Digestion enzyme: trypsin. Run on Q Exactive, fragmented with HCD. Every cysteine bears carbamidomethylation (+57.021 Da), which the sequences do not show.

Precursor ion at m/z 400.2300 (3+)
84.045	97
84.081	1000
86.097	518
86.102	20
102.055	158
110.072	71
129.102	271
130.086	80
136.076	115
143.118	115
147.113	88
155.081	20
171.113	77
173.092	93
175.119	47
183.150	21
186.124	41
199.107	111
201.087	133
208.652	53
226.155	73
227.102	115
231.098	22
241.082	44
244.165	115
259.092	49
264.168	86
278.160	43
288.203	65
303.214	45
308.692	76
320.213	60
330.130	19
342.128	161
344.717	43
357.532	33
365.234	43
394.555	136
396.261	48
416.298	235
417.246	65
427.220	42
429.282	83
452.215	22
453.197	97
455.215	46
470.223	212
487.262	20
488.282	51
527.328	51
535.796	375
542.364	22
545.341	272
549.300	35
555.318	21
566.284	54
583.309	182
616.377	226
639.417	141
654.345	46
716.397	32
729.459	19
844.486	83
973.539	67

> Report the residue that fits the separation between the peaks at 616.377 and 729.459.
The gap amounts to 113.082; the matching residue is leucine or isoleucine (L/I) at residue mass 113.084.

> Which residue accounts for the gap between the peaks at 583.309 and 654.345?
The step is 71.036; alanine (A) has residue mass 71.037 and matches it.

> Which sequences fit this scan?
  KPEDIAEIRK (confidence 0.99)

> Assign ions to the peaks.
- 84.045: imm. E-H2O
- 84.081: imm. K-NH3
- 86.097: imm. L/I
- 102.055: imm. E
- 129.102: y1-H2O
- 130.086: y1-NH3
- 147.113: y1
- 173.092: internal AE-CO
- 201.087: internal AE
- 208.652: y3++
- 226.155: b2
- 227.102: b4-NH3++
- 264.168: y4-H2O++
- 303.214: y2
- 308.692: y5++
- 342.128: internal PED
- 357.532: y9+++
- 365.234: y6++
- 394.555: p-NH3+++
- 416.298: y3
- 452.215: b4-H2O
- 453.197: b4-NH3
- 455.215: internal PEDI
- 470.223: b4
- 527.328: y4-H2O
- 535.796: y9++
- 545.341: y4
- 566.284: b5-NH3
- 583.309: b5
- 616.377: y5
- 654.345: b6
- 729.459: y6
- 844.486: y7
- 973.539: y8